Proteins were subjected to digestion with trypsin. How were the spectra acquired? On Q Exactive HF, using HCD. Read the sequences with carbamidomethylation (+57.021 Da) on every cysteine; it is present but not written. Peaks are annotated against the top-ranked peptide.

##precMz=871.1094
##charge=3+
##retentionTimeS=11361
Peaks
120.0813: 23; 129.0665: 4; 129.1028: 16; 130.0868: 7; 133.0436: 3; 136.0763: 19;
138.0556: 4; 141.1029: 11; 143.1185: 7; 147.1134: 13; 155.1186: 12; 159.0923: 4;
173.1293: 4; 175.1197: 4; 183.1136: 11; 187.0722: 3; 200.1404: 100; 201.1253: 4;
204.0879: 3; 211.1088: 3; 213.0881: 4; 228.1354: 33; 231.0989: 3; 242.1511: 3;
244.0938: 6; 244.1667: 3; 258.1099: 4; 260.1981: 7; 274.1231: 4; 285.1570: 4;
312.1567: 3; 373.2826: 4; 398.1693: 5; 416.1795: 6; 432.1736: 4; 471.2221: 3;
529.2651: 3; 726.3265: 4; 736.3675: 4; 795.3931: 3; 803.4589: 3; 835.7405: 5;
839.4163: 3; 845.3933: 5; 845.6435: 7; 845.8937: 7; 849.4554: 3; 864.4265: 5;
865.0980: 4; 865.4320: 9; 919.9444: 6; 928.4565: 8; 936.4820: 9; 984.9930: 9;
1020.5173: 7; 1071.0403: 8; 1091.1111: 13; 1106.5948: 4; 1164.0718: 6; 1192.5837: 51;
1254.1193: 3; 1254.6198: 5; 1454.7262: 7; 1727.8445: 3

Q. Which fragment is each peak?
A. y1 +K at 147.11 | y2 +L at 260.20 | y3 +L at 373.28 | y7 at 803.46 | y12 at 1454.73 | y14 +CI at 1727.84 | y14 2+ at 864.43 | y15 2+ +Q at 928.46 | y16 2+ +I at 984.99 | y17 2+ +A at 1020.52 | y18 2+ +T at 1071.04 | y20 2+ +GE at 1164.07 | y21 2+ +G at 1192.58 | y21 3+ at 795.39 | b2 +NI at 228.14 | b3 +G at 285.16 | b5 +GE at 471.22 | y1-H2O at 129.10 | y1-NH3 at 130.09 | y15-NH3 2+ at 919.94 | b2-NH3 at 211.11 | a2 at 200.14 | p-H2O 3+ at 865.10 | p-NH3 3+ at 865.43 | IS-CO internal at 173.13 | IS-H2O internal at 183.11 | GE internal at 187.07 | IS internal at 201.13 | ET-H2O internal at 213.09 | ET internal at 231.10 | IQ internal at 242.15 | GGE internal at 244.09 | CI internal at 274.12 | imm(F) at 120.08 | imm(C(cam)) at 133.04

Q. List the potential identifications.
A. NIGGETAIQCISECFKDESVLLK (prob. 99%)